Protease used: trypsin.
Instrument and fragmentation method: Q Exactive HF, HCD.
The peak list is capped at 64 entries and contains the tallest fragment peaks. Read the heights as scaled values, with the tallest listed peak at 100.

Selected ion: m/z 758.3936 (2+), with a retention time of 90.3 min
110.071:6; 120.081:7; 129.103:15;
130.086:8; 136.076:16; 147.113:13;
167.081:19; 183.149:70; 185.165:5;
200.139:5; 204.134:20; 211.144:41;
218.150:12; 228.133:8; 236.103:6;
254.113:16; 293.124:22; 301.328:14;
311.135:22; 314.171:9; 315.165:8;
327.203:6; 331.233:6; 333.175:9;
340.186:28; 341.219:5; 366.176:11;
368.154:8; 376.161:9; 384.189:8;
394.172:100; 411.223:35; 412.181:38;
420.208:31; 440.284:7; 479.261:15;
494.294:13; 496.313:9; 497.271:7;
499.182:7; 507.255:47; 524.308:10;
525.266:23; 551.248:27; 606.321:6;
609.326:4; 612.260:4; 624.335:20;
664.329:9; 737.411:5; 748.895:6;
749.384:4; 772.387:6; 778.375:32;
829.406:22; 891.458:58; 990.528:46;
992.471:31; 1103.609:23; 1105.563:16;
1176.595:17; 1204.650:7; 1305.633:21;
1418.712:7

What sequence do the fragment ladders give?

Precursor m/z = 758.3936, charge = 2+, neutral mass = 1514.773 Da.

y ladder, starting at 19.018 for water plus a proton, read from the C-terminus:
y1 147.113: +128.095 = K
y2 218.150: +71.037 = A
y3 331.233: +113.083 = L/I
y4 494.294: +163.061 = Y
y5 609.326: +115.032 = D
y6 772.387: +163.061 = Y
y7 829.406: +57.019 = G
y8 992.471: +163.065 = Y
y9 1105.563: +113.092 = L/I
y10 1176.595: +71.032 = A
y11 1305.633: +129.038 = E
y12 1418.712: +113.079 = L/I
From: last y ion; to: whole peptide (MH+); difference: 97.07 = P

b ladder (N-terminus first), start = proton (1.007):
b2 211.144: +210.137 = possibly L/I + P (order not shown)
b3 340.186: +129.042 = E
b4 411.223: +71.037 = A
b5 524.308: +113.085 = L/I

It matches PLEALYGYDYLAK, which is 1514.766 Da by calculation. Telling L from I takes more than these masses.

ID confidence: 99%
Fragment annotation:
* 129.103 = y1-H2O
* 130.086 = y1-NH3
* 136.076 = Y immonium
* 147.113 = y1
* 183.149 = a2
* 200.139 = y2-H2O
* 211.144 = b2
* 218.150 = y2
* 314.171 = LEA internal
* 331.233 = y3
* 340.186 = b3
* 411.223 = b4
* 494.294 = y4
* 496.313 = a5
* 499.182 = YGYD internal
* 524.308 = b5
* 609.326 = y5
* 749.384 = p-H2O++
* 772.387 = y6
* 829.406 = y7
* 992.471 = y8
* 1105.563 = y9
* 1176.595 = y10
* 1305.633 = y11
* 1418.712 = y12